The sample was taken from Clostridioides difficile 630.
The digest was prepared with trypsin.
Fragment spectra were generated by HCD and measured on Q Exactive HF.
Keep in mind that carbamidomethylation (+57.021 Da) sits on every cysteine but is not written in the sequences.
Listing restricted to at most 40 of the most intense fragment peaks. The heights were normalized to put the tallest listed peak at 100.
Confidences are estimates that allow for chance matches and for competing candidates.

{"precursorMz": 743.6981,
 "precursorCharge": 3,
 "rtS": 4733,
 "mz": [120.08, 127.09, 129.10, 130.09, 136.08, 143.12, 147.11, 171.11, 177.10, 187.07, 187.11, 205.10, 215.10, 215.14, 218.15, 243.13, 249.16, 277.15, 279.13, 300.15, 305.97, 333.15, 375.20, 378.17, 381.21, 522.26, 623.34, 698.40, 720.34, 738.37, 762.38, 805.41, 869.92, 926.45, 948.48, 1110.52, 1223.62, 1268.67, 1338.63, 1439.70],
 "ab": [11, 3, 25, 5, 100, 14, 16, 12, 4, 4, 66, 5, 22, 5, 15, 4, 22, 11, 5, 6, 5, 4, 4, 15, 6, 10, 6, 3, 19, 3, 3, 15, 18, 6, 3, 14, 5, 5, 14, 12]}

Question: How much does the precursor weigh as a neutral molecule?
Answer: It comes to 2228.072 Da, via (m/z − 1.00728) × 3.

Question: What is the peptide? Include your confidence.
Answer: DVYLEGITDIDEKDIEYAK - confident, 99%

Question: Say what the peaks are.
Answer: y1-H2O+ 129.10 | y1-NH3+ 130.09 | imm. Y 136.08 | internal-GI-CO 143.12 | y1+ 147.11 | internal-GI 171.11 | internal-EG 187.07 | a2+ 187.11 | b2+ 215.10 | internal-IT 215.14 | y2+ 218.15 | internal-LE 243.13 | internal-YL-CO 249.16 | internal-YL 277.15 | internal-LEG 300.15 | b3+ 378.17 | y3+ 381.21 | y5+ 623.34 | y12++ 720.34 | y6+ 738.37 | y14++ 805.41 | y15++ 869.92 | y16++ 926.45 | y9+ 1110.52 | y10+ 1223.62 | y11+ 1338.63 | y12+ 1439.70

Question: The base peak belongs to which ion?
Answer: Assignment for m/z 136.08: imm. Y, i.e. the immonium ion of tyrosine.

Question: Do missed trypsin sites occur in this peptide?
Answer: It contains 1, located after K13.

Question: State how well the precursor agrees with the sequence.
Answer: Calculated m/z: 743.6985; error: -0.5 ppm.

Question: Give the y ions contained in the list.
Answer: y1, y2, y3, y5, y6, y9, y10, y11, y12, y14, y15 and y16.